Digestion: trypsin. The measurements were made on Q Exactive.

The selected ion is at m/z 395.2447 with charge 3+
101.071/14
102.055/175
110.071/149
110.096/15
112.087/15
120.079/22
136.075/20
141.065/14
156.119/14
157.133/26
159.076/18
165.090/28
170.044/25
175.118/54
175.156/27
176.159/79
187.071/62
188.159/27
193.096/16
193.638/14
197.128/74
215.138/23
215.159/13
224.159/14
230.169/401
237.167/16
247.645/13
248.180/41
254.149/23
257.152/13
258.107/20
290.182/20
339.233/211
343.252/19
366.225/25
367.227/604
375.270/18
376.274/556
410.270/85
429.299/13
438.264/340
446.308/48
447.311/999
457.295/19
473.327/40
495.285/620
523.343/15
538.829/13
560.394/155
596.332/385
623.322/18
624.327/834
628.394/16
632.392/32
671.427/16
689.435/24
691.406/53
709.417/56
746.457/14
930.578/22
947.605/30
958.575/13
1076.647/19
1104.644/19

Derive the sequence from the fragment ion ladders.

The neutral mass calculated from the precursor m/z 395.2447 and charge 3+ is 1182.712 Da.

y series, read from the C-terminus, beginning at water plus a proton (19.018):
y1 376.274: +357.256 = K(+229.16)
y2 447.311: +71.037 = A
y3 560.394: +113.083 = L/I
y4 689.435: +129.041 = E
y5 746.457: +57.022 = G
Mass difference, last y ion to MH+: 437.26 = perhaps A + H, after taking off the terminal +229.16 (order unknown)

The b series goes from the N-terminus, and its starting value is a proton (1.007):
b1 367.227: +366.220 = H with the terminal +229.16
b2 438.264: +71.037 = A
b3 495.285: +57.021 = G
b4 624.327: +129.042 = E
Whole peptide (MH+, less water) minus the last b ion: 541.38 = a gap, not read here

Sequence matched: [TMT6plex]-HAGEIAK[TMT6plex] (theoretical mass 1182.713 Da). Telling L from I takes more than these masses.

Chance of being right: 99%
Marked peaks: imm E at 102.055 | imm H at 110.071 | int. GE-CO at 159.076 | int. GE at 187.071 | y2^2+ at 224.159 | intact tag at 230.169 | int. AGE at 258.107 | a1 at 339.233 | b1 at 367.227 | y1 at 376.274 | a2 at 410.270 | y2-H2O at 429.299 | b2 at 438.264 | y2 at 447.311 | b3 at 495.285 | y3 at 560.394 | a4 at 596.332 | b4 at 624.327 | y4-H2O at 671.427 | y4 at 689.435 | y5 at 746.457